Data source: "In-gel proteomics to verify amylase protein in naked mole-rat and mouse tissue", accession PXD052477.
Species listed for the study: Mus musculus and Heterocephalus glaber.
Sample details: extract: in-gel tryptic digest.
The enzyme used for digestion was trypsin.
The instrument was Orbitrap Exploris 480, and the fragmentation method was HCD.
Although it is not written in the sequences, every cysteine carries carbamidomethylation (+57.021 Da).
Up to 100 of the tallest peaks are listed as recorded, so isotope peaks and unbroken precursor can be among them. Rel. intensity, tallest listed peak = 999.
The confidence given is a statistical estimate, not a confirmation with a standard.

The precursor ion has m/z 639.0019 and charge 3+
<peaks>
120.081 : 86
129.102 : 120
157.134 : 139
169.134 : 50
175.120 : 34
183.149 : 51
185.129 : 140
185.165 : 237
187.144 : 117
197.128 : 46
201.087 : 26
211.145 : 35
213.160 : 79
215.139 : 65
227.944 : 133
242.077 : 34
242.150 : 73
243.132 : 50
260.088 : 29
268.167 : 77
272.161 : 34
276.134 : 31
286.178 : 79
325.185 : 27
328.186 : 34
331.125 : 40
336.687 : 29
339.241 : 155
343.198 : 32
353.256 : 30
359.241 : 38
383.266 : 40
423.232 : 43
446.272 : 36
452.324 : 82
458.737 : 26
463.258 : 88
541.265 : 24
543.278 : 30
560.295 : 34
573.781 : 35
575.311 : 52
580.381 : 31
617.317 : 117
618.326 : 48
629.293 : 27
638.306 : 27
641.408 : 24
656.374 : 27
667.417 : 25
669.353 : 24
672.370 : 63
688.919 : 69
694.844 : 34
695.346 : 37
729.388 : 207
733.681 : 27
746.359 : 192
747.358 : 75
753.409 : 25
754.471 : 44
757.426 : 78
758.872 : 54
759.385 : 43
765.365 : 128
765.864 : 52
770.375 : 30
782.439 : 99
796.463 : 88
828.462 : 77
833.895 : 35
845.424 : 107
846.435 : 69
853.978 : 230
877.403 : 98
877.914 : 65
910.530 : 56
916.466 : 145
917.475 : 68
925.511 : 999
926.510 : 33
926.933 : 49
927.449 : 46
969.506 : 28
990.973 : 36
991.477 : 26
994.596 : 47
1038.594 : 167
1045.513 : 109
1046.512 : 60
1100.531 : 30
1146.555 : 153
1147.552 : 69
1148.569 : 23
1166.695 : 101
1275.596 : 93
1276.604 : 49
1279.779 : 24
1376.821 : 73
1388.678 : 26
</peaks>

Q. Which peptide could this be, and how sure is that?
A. LATLGALETEAVEGHTFR, probability 99%

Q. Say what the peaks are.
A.
- 175.120: y1
- 423.232: y3
- 560.295: y4
- 617.317: y5
- 746.359: y6
- 845.424: y7
- 916.466: y8
- 458.737: y8^2
- 1045.513: y9
- 1146.555: y10
- 573.781: y10^2
- 1275.596: y11
- 1388.678: y12
- 694.844: y12^2
- 758.872: y14^2
- 185.129: b2
- 286.178: b3
- 629.293: y11-18^2
- 268.167: b3-18
- 157.134: a2
- 242.150: internal LGA
- 272.161: internal TLG
- 343.198: internal ATLG
- 120.081: imm F
- 618.326: y5+i
- 695.346: y12^2+i
- 747.358: y6+i
- 846.435: y7+i
- 917.475: y8+i
- 1046.512: y9+i
- 1147.552: y10+i
- 1276.604: y11+i

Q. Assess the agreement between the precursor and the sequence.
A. The expected m/z is 639.0022, making the error -0.4 ppm.

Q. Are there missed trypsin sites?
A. No missed sites.

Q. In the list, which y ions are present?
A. y1, y3, y4, y5, y6, y7, y8, y9, y10, y11, y12 and y14.